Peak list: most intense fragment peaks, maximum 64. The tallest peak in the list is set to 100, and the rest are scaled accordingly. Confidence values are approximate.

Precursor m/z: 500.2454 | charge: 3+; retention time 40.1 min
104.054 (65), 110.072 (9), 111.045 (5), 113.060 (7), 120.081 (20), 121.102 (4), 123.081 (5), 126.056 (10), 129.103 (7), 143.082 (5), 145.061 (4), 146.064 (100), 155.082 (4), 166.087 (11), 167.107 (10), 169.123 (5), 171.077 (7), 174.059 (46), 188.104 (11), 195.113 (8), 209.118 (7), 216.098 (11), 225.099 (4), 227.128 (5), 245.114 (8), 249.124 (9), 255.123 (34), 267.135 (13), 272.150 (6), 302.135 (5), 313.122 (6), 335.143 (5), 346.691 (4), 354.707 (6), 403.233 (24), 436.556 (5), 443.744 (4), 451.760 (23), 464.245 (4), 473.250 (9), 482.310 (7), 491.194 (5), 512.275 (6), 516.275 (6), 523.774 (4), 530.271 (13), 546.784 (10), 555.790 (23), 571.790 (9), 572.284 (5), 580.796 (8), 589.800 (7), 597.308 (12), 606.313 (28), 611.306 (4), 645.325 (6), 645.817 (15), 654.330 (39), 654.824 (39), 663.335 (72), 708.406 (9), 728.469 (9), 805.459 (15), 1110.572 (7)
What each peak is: 146.064 -> a(1) | 663.335 -> y(11) 2+ | 104.054 -> immonium M | 174.059 -> b(1) | 654.824 -> y(11)-NH3 2+ | 654.330 -> y(11)-H2O 2+ | 606.313 -> y(10) 2+ | 555.790 -> y(9) 2+ | 120.081 -> immonium F | 267.135 -> y(2) | 597.308 -> y(10)-H2O 2+ | 188.104 -> NT-CO internal | 216.098 -> NT internal | 166.087 -> y(1) | 546.784 -> y(9)-H2O 2+ | 110.072 -> immonium H | 249.124 -> y(2)-H2O | 1110.572 -> y(9) | 512.275 -> y(8) 2+ | 225.099 -> SH internal
Best candidate: [Acetyl]-MNTSFTRKSHTF
Estimated probability: 0.99
Competing matches: none
Modifications: acetylation on the N-terminus
Elemental formula: C65H99N19O20S
Calculated monoisotopic mass: 1497.7034 Da
Share of listed intensity explained: 60%
Source protein: 2',3'-cyclic-nucleotide 3'-phosphodiesterase (Cnp, P16330)
Location: 1-12
Organism: Mus musculus
Observed mass: 1497.714 Da
Order not fixed by the main ion series: F5-H10

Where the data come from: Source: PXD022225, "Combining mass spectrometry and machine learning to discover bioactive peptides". Species: Mus musculus. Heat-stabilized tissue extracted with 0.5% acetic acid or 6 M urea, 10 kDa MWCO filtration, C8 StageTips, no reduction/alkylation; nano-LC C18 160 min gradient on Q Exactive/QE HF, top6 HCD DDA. Experimental condition: material: brain; strain: C57BL/KS; genotype: Lepr db/+; health: lean control; time: age 15 weeks. Protease treatment was omitted before the peptides were measured. Fragmentation | HCD.